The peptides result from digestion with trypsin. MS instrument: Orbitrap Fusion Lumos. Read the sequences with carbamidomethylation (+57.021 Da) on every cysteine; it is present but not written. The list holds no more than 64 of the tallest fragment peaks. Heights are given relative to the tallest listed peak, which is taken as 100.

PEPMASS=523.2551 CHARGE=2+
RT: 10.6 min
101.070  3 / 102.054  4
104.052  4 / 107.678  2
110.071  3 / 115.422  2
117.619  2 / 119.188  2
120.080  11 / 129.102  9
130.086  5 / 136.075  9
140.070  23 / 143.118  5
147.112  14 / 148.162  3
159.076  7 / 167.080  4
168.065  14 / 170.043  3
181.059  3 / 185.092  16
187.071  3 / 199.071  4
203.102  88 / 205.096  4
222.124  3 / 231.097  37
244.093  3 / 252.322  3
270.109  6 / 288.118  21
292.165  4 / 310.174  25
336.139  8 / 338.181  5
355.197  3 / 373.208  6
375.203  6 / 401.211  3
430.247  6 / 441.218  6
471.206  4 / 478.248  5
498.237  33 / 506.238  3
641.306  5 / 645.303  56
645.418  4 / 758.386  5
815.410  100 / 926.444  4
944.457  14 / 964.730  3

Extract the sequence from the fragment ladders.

With a charge of 2+, the precursor at m/z 523.2551 amounts to 1044.496 Da as a neutral molecule.

y series, read from the C-terminus, beginning at water plus a proton (19.018):
y1 147.112: +128.094 = K
y2 310.174: +163.062 = Y
y3 441.218: +131.044 = M
y4 498.237: +57.019 = G
y5 645.303: +147.066 = F
y6 758.386: +113.083 = L/I
y7 815.410: +57.024 = G
y8 944.457: +129.047 = E
Remaining mass between the last y ion and MH+: 101.05 = T

Beginning at a proton (1.007), read the b ions from the N-terminus:
b2 231.097: +230.090 = a gap that could be E + T, or M + V
b3 288.118: +57.021 = G

TEGIFGMYK, calculated mass 1044.495 Da, is the peptide that was matched. The masses do not tell L from I, so that choice is not read from the ladders.

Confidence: secure
Fragment matches: y_1 (147.112); y_2 (310.174); y_3 (441.218); y_4 (498.237); y_5 (645.303); y_6 (758.386); y_7 (815.410); y_8 (944.457); b_2 (231.097); b_3 (288.118); y_1-H2O (129.102); y_1-NH3 (130.086); y_2-H2O (292.165); y_8-H2O (926.444); b_3-H2O (270.109); a_2 (203.102); internal-EG-CO (159.076); internal-EG (187.071); internal-FG (205.096); internal-FGM (336.139); internal-GIFG (375.203); imm. E (102.054); imm. M (104.052); imm. F (120.080); imm. Y (136.075)